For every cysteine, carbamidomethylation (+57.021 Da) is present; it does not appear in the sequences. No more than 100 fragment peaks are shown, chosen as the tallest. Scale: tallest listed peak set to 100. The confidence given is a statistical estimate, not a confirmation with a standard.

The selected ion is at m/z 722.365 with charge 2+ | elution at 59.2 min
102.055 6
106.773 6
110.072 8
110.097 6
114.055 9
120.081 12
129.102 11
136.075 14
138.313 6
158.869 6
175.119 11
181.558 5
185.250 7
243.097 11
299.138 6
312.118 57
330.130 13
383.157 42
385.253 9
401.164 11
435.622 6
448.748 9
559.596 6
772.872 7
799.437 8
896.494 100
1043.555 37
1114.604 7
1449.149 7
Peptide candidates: {"[+42.0106]-AESAFPSAQQPLR": "99%"}
Modifications: acetylation on the N-terminus
Theoretical neutral mass: 1442.7154 Da
Bonds covered: 8 of 12
Observed mass: 1442.715 Da
What each peak is: 896.49 [y8] | 312.12 [b3-H2O] | 383.16 [b4-H2O] | 1043.56 [y9] | 330.13 [b3] | 120.08 [imm(F)] | 175.12 [y1] | 401.16 [b4] | 243.10 [b2] | 448.75 [y8^2] | 114.06 [b1] | 385.25 [y3] | 799.44 [y7] | 1114.60 [y10] | 102.06 [imm(E)]

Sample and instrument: organism=Aspergillus brasiliensis CBS 101740. The protein sample was treated with trypsin for digestion. Instrument used: Q Exactive HF.